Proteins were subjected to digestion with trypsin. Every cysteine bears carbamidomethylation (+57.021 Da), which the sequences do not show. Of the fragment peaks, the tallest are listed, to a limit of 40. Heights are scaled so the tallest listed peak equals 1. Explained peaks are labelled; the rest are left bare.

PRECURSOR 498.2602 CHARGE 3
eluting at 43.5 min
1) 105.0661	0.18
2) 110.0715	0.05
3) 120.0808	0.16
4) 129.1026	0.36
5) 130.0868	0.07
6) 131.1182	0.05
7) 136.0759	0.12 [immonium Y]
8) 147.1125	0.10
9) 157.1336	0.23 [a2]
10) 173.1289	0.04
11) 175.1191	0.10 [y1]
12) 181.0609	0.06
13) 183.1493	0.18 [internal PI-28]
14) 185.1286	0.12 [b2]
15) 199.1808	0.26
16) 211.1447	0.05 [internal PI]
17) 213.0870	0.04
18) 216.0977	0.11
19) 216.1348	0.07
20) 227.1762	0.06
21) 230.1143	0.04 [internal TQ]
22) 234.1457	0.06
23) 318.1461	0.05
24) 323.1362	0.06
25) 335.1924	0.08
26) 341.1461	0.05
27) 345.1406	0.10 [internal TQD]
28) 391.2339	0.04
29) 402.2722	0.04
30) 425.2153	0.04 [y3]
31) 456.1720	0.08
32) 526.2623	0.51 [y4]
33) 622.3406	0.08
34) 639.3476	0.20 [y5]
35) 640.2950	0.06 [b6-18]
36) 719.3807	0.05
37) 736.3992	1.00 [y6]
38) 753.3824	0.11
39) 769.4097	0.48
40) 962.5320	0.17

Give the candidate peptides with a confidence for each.
AIETQDVPITSYR 0.99

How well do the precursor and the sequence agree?
The calculated m/z is 498.2596, so the error is +1.2 ppm.

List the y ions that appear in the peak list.
y1, y3, y4, y5 and y6.

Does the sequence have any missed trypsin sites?
No site was missed.